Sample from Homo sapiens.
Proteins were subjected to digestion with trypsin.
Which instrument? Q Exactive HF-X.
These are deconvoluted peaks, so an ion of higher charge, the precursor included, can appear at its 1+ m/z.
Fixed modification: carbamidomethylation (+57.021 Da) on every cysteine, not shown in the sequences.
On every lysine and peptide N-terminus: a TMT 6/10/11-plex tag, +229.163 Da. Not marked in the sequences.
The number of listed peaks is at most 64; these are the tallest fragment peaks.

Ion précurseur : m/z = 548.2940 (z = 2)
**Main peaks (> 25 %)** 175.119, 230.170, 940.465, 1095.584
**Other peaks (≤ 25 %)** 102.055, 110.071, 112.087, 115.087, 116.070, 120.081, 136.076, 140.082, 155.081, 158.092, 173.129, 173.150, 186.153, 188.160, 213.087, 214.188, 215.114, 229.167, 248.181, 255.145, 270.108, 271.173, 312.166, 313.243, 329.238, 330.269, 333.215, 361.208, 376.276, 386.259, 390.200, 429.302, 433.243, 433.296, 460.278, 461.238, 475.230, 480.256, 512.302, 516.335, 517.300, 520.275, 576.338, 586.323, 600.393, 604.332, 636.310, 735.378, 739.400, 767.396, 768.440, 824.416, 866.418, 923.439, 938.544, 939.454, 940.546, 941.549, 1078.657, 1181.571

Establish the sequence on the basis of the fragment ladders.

At charge 2+, a precursor m/z of 548.2940 gives a neutral mass of 1094.573 Da.

y ladder as read from the C-terminus, with water plus a proton (19.018) as the base:
y1 175.119: +156.101 = R
y 636.310: +461.191 = an open gap
y 735.378: +99.068 = V
Whole peptide (MH+) minus the last y ion: 360.20 = M with the terminal +229.16

Take a proton (1.007) as the start and read the b series from the N-terminus:
b1 361.208: +360.201 = M with the terminal +229.16
b2 460.278: +99.070 = V
b3 517.300: +57.022 = G
b4 604.332: +87.032 = S
b5 767.396: +163.064 = Y
b6 824.416: +57.020 = G
Subtracting water and the last b ion from MH+: 253.15 = perhaps P + R (order unknown)

Between the cleavages of b 824.416 and y 175.119, by the precursor mass: 97.05 = P

We match the spectrum to MVGSYGPR, calculated mass 1094.575 Da.

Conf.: 0.99
Assignments: 112.087 is imm(R-17), 136.076 is imm(Y), 158.092 is y1-17, 175.119 is y1, 230.170 is intact tag, 255.145 is y2-17, 312.166 is y3-17, 333.215 is a1, 361.208 is b1, 460.278 is b2, 475.230 is y4-17, 517.300 is b3, 576.338 is a4, 586.323 is b4-18, 604.332 is b4, 636.310 is y6, 735.378 is y7, 739.400 is a5, 767.396 is b5, 824.416 is b6, 1095.584 is p